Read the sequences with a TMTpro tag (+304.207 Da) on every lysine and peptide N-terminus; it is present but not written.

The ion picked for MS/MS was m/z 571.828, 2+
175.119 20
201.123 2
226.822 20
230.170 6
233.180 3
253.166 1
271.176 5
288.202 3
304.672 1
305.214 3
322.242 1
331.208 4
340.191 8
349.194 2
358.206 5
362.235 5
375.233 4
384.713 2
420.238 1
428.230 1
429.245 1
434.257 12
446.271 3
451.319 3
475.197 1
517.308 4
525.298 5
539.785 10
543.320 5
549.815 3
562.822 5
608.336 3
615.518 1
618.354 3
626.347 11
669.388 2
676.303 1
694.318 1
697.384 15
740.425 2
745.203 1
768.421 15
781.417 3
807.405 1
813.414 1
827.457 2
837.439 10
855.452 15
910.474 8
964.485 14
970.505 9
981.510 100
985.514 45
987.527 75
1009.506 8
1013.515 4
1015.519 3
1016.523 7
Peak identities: {"175.119": "y(1)", "288.202": "y(2)", "375.233": "y(3)", "446.271": "y(4)", "517.308": "y(5)", "618.354": "y(6)", "781.417": "y(7)", "362.235": "b(1)", "525.298": "b(2)", "626.347": "b(3)", "697.384": "b(4)", "768.421": "b(5)", "855.452": "b(6)", "271.176": "y(2)-NH3", "358.206": "y(3)-NH3", "429.245": "y(4)-NH3", "608.336": "b(3)-H2O", "837.439": "b(6)-H2O", "669.388": "a(4)", "740.425": "a(5)", "827.457": "a(6)", "562.822": "precursor-H2O²⁺", "305.214": "cleaved tag"}
Best match: GYTAASIR
Certainty: 99%
Modified residues: only the fixed ones; Elemental formula: C44[13C]7H84N12[15N]2O15; Theoretical neutral mass: 1141.6416 Da; Intensity explained: 28%; Precursor neutral mass: 1141.641 Da

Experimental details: Digestion of the proteins employed trypsin. MS/MS acquired on Orbitrap Fusion Lumos.